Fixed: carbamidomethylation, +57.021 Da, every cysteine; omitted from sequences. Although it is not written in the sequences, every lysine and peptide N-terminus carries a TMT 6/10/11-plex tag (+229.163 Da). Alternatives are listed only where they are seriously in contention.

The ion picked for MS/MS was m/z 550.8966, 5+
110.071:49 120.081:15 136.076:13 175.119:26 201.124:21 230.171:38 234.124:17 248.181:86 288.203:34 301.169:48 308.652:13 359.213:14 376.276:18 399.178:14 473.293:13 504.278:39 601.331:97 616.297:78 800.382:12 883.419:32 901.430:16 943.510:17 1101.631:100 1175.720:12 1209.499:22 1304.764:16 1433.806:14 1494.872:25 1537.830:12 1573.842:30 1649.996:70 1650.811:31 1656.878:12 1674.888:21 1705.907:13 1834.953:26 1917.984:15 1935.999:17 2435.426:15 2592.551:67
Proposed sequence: NFHQYSVEGGKETLTPSELR (prob. 90%)
Calculated mass: 2749.4441 Da; Mass error: +0.9 ppm; Backbone bonds with an ion: 7 of 19; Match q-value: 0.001; Protein match: Protein S100-A14 (S100A14, Q9HCY8); Position in protein: 28-47; Measured neutral mass: 2749.447 Da; Order taken from the database: N1-K11, L14-T15, S17-E18
Marked peaks:
110.071 49 imm(H)
120.081 15 imm(F)
136.076 13 imm(Y)
175.119 26 y1
201.124 21 n/a
230.171 38 intact tag
234.124 17 n/a
248.181 86 n/a
288.203 34 y2
301.169 48 y5^2+
308.652 13 n/a
359.213 14 n/a
376.276 18 n/a
399.178 14 n/a
473.293 13 n/a
504.278 39 y4
601.331 97 y5
616.297 78 n/a
800.382 12 n/a
883.419 32 n/a
901.430 16 n/a
943.510 17 n/a
1101.631 100 n/a
1175.720 12 n/a
1209.499 22 n/a
1304.764 16 n/a
1433.806 14 n/a
1494.872 25 n/a
1537.830 12 n/a
1573.842 30 n/a
1649.996 70 n/a
1650.811 31 n/a
1656.878 12 n/a
1674.888 21 n/a
1705.907 13 b11
1834.953 26 b12
1917.984 15 b13-H2O
1935.999 17 b13
2435.426 15 n/a
2592.551 67 n/a

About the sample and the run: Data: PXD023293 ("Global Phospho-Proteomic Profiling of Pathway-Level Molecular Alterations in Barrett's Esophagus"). Sample origin: Homo sapiens. The sample: material: esophageal biopsy; multiplexed: Barrett's esophagus, paired adjacent normal and non-Barrett's control biopsies. The digest was prepared with trypsin. Data were collected on Q Exactive HF-X. Multiply charged fragments may be listed at their singly charged m/z, since the data were charge-deconvoluted.